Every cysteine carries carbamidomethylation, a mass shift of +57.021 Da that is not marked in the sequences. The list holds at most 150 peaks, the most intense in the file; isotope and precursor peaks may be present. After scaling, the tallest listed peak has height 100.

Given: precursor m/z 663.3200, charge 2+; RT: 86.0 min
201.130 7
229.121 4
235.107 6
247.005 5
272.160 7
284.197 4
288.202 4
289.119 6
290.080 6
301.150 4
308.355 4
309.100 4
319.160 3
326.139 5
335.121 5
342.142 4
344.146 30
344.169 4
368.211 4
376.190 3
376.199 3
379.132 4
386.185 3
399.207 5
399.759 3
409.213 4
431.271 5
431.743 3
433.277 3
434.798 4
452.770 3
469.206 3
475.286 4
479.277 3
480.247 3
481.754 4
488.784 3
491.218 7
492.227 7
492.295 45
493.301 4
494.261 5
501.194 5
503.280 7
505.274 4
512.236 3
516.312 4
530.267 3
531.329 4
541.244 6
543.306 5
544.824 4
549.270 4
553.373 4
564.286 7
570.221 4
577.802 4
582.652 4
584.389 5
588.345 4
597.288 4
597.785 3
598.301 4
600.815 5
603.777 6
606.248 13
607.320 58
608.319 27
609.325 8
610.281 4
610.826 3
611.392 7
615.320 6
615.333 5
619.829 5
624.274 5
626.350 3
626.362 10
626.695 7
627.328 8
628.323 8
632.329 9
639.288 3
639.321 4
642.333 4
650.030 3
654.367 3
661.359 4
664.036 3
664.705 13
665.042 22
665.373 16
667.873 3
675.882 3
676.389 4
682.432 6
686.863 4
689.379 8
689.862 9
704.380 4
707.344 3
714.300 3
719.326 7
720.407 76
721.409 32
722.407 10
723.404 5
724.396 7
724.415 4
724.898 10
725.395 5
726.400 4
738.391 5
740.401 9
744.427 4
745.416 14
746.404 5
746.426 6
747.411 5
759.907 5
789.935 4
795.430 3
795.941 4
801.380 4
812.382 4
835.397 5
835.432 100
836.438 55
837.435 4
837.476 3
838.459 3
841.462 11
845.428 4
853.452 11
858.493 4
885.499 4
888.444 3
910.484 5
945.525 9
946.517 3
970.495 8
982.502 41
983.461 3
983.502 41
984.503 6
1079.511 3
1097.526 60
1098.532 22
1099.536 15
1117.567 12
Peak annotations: 492.295 = y4 | 607.320 = y5 | 720.407 = y6 | 835.432 = y7 | 982.502 = y8 | 1097.526 = y9 | 549.270 = y9^2+ | 229.121 = b2 | 344.146 = b3 | 491.218 = b4 | 606.248 = b5 | 719.326 = b6 | 409.213 = y7-H2O^2+ | 1079.511 = y9-H2O | 597.288 = y10-NH3^2+ | 326.139 = b3-H2O | 376.190 = internal LDF | 493.301 = y4 isotope | 597.785 = y10-NH3^2+ isotope | 608.319 = y5 isotope | 609.325 = y5 2nd isotope | 721.409 = y6 isotope | 722.407 = y6 2nd isotope | 723.404 = y6 3rd isotope | 836.438 = y7 isotope | 837.435 = y7 2nd isotope | 983.502 = y8 isotope | 984.503 = y8 2nd isotope | 1098.532 = y9 isotope | 1099.536 = y9 2nd isotope
Top candidate: DLDFDIDFVAR
Confidence: secure
Modified residues: none
Elemental formula: C60H88N14O20
Precursor error: -3.4 ppm
Matched intensity: 52%
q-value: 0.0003
Neutral mass: 1324.625 Da
Order not shown by the fragments: D1-L2, F8-R11

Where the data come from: The sample derives from Adineta vaga. Recorded for this sample: material: whole animal soluble protein extract. The protease used was trypsin. Recorded on timsTOF Pro.